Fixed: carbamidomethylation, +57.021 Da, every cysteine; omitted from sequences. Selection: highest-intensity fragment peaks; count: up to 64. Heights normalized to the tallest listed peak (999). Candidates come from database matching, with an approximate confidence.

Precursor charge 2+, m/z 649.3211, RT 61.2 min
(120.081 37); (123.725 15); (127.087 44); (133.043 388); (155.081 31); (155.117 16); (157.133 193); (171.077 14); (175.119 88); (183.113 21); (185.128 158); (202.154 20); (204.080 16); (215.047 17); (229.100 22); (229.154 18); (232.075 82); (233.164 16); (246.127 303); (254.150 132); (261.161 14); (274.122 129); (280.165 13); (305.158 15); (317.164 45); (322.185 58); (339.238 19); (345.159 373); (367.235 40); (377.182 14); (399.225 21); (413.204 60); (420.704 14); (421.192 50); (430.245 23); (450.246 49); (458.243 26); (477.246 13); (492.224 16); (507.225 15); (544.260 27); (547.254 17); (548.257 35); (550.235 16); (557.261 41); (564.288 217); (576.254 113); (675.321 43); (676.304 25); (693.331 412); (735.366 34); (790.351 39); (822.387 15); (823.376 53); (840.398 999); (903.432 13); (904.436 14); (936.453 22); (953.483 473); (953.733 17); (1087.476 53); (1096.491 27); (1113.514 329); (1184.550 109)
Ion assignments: 175.119 [y1 +R]; 322.185 [y2 +F]; 450.246 [y3 +Q]; 564.288 [y4 +N]; 693.331 [y5 +E]; 840.398 [y6 +F]; 420.704 [y6++]; 953.483 [y7 +L]; 477.246 [y7++]; 1113.514 [y8 +C]; 557.261 [y8++]; 1184.550 [y9 +A]; 185.128 [b2 +LA]; 345.159 [b3 +C]; 458.243 [b4 +L]; 305.158 [y2-NH3]; 675.321 [y5-H2O]; 676.304 [y5-NH3]; 822.387 [y6-H2O]; 823.376 [y6-NH3]; 936.453 [y7-NH3]; 1096.491 [y8-NH3]; 548.257 [y8-H2O++]; 157.133 [a2]; 317.164 [a3]; 430.245 [a4]; 204.080 [internal AC-CO]; 232.075 [internal AC]; 233.164 [internal LF-CO]; 246.127 [internal CL-CO]; 261.161 [internal LF]; 274.122 [internal CL]; 421.192 [internal CLF]; 492.224 [internal ACLF]; 550.235 [internal CLFE]; 120.081 [Imm-F]; 133.043 [Imm-C(cam)]
Call: LACLFENQFR (0.99)
Mods: only the fixed ones
Chemical formula: C58H88N16O16S
Theoretical neutral mass: 1296.6285 Da
Share of listed intensity explained: 85%
Backbone bonds with an ion: 9 of 9
Protein's organism: Rattus norvegicus
Precursor neutral mass: 1296.628 Da
Stretches of unproven order: none

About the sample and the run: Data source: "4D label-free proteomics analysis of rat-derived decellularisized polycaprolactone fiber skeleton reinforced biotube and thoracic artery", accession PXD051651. The sample was prepared from Rattus norvegicus. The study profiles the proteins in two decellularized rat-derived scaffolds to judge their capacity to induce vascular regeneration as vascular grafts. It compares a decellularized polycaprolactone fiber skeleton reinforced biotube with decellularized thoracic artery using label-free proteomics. Sample conditions: material: decellularized polycaprolactone fiber reinforced biotube. The protease used was trypsin. The measurements used Orbitrap Fusion as the mass spectrometer and HCD for fragmentation.